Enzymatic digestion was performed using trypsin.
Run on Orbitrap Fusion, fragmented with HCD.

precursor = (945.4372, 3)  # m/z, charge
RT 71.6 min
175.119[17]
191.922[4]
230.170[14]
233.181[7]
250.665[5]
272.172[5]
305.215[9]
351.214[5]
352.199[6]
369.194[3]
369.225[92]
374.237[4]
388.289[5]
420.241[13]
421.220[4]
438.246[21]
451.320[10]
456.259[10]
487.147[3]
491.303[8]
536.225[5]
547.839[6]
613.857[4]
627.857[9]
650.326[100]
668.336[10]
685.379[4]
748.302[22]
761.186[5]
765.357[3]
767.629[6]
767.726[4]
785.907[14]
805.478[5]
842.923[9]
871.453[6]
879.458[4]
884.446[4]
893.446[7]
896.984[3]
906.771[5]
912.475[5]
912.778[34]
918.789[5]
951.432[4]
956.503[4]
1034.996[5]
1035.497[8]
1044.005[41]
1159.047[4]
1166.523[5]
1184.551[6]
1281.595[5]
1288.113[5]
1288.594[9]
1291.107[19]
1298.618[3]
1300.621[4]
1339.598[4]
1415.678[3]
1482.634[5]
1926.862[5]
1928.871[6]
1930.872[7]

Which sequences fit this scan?
#1 (tmtpro)-DK(tmtpro)ELC(cam)GGSDNTWDPDS(ph)PPR (near certain, 99%)

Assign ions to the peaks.
y1 175.119
y2 272.172
y3 369.225
y4 536.225
y6 748.302
b1 420.241
b4²⁺ 547.839
b5²⁺ 627.857
b9²⁺ 785.907
b10²⁺ 842.923
b11²⁺ 893.446
b13²⁺ 1044.005
y3-H2O 351.214
y3-NH3 352.199
y4-H3PO4 438.246
y6-H3PO4 650.326
y7-H3PO4 765.357
y8-H3PO4 951.432
y10-H3PO4 1166.523
y14-H3PO4 1482.634
y18-H3PO4²⁺ 1159.047
b11-H2O²⁺ 884.446
b13-H2O²⁺ 1034.996
b13-NH3²⁺ 1035.497
b16-H3PO4²⁺ 1184.551
parent-H3PO4³⁺ 912.778
tag ion 305.215

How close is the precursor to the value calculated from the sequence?
theoretical_mz=945.4365; error=+0.8 ppm.

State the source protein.
Ankyrin repeat domain-containing protein 34B (Ankrd34b, Q3UUF8), residues 210 to 228.